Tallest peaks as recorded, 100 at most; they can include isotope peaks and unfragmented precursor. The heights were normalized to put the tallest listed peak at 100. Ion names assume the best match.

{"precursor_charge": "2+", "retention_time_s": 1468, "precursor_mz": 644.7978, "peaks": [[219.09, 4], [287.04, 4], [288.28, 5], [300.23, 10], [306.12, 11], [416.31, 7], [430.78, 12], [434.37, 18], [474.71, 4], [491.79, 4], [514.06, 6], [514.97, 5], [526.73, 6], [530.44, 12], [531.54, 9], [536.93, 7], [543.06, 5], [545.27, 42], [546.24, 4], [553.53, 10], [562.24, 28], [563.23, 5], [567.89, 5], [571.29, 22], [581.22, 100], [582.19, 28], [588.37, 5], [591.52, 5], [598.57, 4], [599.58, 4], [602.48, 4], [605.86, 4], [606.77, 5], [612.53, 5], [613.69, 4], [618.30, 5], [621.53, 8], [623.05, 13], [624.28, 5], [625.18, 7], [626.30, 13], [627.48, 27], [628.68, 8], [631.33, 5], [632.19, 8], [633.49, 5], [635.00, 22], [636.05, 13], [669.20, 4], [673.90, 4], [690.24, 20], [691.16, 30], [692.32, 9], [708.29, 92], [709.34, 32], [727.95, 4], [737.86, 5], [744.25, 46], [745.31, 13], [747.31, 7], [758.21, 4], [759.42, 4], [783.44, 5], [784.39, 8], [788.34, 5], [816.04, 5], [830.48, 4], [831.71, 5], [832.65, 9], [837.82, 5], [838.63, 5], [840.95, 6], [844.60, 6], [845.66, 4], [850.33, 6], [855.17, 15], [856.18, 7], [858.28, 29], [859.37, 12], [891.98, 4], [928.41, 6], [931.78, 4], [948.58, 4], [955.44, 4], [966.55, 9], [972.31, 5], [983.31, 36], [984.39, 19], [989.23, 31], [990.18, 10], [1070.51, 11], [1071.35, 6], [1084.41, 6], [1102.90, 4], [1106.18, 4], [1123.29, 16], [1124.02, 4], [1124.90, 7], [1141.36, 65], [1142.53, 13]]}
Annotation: y2 at 219.09 | y3 at 306.12 | y5 at 581.22 | y6 at 744.25 | y7 at 858.28 | y8 at 989.23 | b3 at 300.23 | b5 at 545.27 | b6 at 708.29 | b7 at 855.17 | b8 at 983.31 | b9 at 1070.51 | b10 at 1141.36 | y8-NH3 at 972.31 | y9-H2O at 1084.41 | b6-H2O at 690.24 | b6-NH3 at 691.16 | b5 isotope at 546.24 | y5 isotope at 582.19 | b6-NH3 isotope at 692.32 | b6 isotope at 709.34 | y6 isotope at 745.31 | b7 isotope at 856.18 | y7 isotope at 859.37 | b8 isotope at 984.39 | y8 isotope at 990.18 | b9 isotope at 1071.35 | b10 isotope at 1142.53
Likeliest peptide: SVIMNYFQSAE, firm
Chemical formula: C57H85N13O19S; Theoretical neutral mass: 1287.5805 Da; Explained intensity: 57%; Bond coverage: 8 of 10; Source protein: 40S ribosomal protein S12 (LEL_04538, A0A168HFP6); Position in protein: 136-146; Measured neutral mass: 1287.581 Da

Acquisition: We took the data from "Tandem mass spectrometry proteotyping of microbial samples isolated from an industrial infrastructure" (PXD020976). Microbial isolates from water of two industrial radionuclide storage pools were cultured and identified by tandem mass spectrometry proteotyping (phylopeptidomics). Each isolate proteome was analysed to determine its taxonomy, with no experimental comparison between conditions. Peptides were generated by digestion with trypsin. MS/MS acquired on LTQ Orbitrap. Fragment tolerance: 0.5 m/z.